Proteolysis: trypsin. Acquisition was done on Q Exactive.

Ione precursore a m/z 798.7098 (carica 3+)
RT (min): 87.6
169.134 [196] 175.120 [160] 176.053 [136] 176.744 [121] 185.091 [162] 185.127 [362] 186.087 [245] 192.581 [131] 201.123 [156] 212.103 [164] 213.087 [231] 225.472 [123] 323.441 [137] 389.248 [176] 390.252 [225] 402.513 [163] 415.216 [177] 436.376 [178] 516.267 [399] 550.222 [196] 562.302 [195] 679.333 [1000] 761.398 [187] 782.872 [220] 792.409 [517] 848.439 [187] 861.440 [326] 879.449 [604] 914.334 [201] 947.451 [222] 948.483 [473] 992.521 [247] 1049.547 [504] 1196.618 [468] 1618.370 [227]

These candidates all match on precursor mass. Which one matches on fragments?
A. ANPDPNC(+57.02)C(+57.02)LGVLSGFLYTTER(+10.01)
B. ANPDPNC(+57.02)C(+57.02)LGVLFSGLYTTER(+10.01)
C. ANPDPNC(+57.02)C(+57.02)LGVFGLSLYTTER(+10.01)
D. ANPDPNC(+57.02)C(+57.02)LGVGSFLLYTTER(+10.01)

Final answer: C, ANPDPNC(+57.02)C(+57.02)LGVFGLSLYTTER(+10.01). Ion types: b and y; matched: 7 for A, 7 for B, 10 for C and 7 for D.

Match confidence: firm, 99%
Assigned peaks: internal PD-CO (185.09); y1 (185.13); b2 (186.09); internal LS (201.12); internal NP (212.10); internal PD (213.09); y3 (415.22); y4 (516.27); y5 (679.33); y6 (792.41); y7-H2O (861.44); y7 (879.45); y8 (992.52); y9 (1049.55); y10 (1196.62)